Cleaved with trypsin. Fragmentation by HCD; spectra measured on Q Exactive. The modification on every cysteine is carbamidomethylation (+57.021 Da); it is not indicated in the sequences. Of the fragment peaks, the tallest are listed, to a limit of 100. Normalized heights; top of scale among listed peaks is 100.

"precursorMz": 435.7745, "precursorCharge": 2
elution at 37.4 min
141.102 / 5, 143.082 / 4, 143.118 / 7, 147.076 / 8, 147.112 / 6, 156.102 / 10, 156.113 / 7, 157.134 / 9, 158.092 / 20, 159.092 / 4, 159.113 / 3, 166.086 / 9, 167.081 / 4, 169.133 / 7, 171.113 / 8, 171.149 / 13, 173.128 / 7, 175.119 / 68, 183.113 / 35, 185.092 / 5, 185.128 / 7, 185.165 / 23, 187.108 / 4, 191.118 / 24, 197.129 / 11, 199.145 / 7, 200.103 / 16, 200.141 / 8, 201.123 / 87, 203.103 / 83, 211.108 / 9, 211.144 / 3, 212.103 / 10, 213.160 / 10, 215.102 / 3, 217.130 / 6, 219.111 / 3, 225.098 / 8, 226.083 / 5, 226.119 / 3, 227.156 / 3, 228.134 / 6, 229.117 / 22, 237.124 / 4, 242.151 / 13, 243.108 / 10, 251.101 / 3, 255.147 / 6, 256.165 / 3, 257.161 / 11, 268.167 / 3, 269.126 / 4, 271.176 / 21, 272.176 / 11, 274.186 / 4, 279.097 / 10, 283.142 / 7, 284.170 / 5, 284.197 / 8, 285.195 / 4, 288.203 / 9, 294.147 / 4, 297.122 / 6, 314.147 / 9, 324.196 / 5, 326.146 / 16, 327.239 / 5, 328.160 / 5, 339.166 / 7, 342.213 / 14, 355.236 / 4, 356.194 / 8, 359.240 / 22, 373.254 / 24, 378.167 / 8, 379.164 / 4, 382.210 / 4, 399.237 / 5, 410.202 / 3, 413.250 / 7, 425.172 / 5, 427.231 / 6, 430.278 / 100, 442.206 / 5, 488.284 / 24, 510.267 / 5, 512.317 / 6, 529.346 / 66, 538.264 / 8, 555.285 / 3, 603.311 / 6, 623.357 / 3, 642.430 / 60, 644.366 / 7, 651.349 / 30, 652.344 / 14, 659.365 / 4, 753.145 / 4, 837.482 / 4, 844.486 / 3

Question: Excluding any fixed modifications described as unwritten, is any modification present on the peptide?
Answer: Modifications to report: none.

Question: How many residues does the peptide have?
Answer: Length: 8 residues.

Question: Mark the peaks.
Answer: 175.119 [y1 +R], 288.203 [y2 +L], 359.240 [y3 +A], 430.278 [y4 +A], 529.346 [y5 +V], 642.430 [y6 +L], 229.117 [b2 +EV], 158.092 [y1-NH3], 271.176 [y2-NH3], 342.213 [y3-NH3], 413.250 [y4-NH3], 211.108 [b2-H2O], 324.196 [b3-H2O], 201.123 [a2], 143.082 [int AA], 143.118 [int VA-CO], 157.134 [int AL-CO], 171.113 [int VA], 185.128 [int AL], 185.165 [int VL-CO], 213.160 [int VL], 242.151 [int VAA], 256.165 [int AAL], 284.197 [int LVA], 355.236 [int LVAA]

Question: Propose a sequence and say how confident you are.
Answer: EVLVAALR
Confidence in the match: high, 99%

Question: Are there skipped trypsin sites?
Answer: There are none.